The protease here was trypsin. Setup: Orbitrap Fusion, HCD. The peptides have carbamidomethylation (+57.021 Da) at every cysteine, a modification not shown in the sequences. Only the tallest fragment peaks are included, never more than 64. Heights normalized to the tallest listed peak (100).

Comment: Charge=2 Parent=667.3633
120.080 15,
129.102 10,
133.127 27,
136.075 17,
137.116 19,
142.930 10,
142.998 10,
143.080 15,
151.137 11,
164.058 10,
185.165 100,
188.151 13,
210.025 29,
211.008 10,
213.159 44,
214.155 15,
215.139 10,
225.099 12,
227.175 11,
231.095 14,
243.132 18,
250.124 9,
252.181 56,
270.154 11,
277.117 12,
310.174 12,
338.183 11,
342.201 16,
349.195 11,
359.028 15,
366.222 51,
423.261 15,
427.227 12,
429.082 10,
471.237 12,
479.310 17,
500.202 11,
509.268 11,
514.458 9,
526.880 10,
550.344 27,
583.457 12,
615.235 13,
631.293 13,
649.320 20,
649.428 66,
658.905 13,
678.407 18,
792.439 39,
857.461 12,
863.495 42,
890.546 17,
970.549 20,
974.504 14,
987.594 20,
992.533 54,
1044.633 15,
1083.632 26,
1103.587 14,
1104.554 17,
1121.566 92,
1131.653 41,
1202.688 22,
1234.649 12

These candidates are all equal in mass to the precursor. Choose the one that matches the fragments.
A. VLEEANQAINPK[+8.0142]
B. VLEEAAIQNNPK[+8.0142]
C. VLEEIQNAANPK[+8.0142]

Which one? A, VLEEANQAINPK[+8.0142].

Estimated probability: 99%
Annotation:
m/z 185.165: a2+
m/z 1121.566: y10+
m/z 252.181: y2+
m/z 992.533: y9+
m/z 366.222: y3+
m/z 213.159: b2+
m/z 863.495: y8+
m/z 792.439: y7+
m/z 550.344: y5+
m/z 137.116: y1-H2O+
m/z 243.132: int(LE)
m/z 678.407: y6+
m/z 1104.554: y10-NH3+
m/z 479.310: y4+
m/z 342.201: b3+
m/z 974.504: y9-H2O+
m/z 1234.649: y11+
m/z 427.227: int(NQAI)
m/z 471.237: b4+
m/z 349.195: y3-NH3+
m/z 215.139: int(LE-CO)